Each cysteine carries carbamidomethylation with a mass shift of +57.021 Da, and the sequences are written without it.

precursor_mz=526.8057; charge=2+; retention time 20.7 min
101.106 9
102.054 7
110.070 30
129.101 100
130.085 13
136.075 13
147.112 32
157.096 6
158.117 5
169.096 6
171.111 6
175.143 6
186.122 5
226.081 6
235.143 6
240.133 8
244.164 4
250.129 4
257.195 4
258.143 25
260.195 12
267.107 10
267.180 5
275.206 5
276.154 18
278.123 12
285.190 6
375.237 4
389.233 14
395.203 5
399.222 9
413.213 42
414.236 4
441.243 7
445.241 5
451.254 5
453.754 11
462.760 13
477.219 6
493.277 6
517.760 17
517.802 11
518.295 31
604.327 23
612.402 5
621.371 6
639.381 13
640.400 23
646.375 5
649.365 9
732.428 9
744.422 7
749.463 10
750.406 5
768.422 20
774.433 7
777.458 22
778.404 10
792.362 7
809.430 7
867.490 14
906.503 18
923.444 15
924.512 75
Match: KGVELIHEK
Match confidence: 0.99
Mods: none; Formula: C47H81N13O14; Monoisotopic mass: 1051.6026 Da; Error: -5.5 ppm; Backbone bonds with an ion: 7 of 8; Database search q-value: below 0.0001; Protein: Protein GrpE (grpE, A5F9S4); Protein positions: 117-125; Organism: Flavobacterium johnsoniae; Order not fixed by the main ion series: none
Identified fragments:
101.106 9 a1
102.054 7 imm(E)
110.070 30 imm(H)
129.101 100 y1-18
130.085 13 y1-17
136.075 13 ?
147.112 32 y1
157.096 6 internal-GV
158.117 5 ?
169.096 6 b2-17
171.111 6 ?
175.143 6 ?
186.122 5 b2
226.081 6 ?
235.143 6 ?
240.133 8 ?
244.164 4 ?
250.129 4 ?
257.195 4 a3
258.143 25 y2-18
260.195 12 ?
267.107 10 internal-HE
267.180 5 b3-18
275.206 5 ?
276.154 18 y2
278.123 12 ?
285.190 6 b3
375.237 4 ?
389.233 14 b7^2
395.203 5 y3-18
399.222 9 internal-GVEL
413.213 42 y3
414.236 4 b4
441.243 7 ?
445.241 5 b8-17^2
451.254 5 ?
453.754 11 b8^2
462.760 13 y8^2
477.219 6 ?
493.277 6 internal-ELIH
517.760 17 ?
517.802 11 prec-18^2
518.295 31 prec-17^2
604.327 23 ?
612.402 5 a6
621.371 6 y5-18
639.381 13 y5
640.400 23 b6
646.375 5 ?
649.365 9 ?
732.428 9 ?
744.422 7 ?
749.463 10 a7
750.406 5 y6-18
768.422 20 y6
774.433 7 ?
777.458 22 b7
778.404 10 ?
792.362 7 ?
809.430 7 ?
867.490 14 y7
906.503 18 b8
923.444 15 ?
924.512 75 y8

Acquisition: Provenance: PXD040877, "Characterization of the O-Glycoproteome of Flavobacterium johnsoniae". Taxon: Flavobacterium johnsoniae UW101. Experimental condition: strain: UW101; material: soluble fraction; extract: SDS-PAGE gel bands, trypsin digest. The protease here was trypsin. Acquisition was done on Orbitrap Fusion Lumos.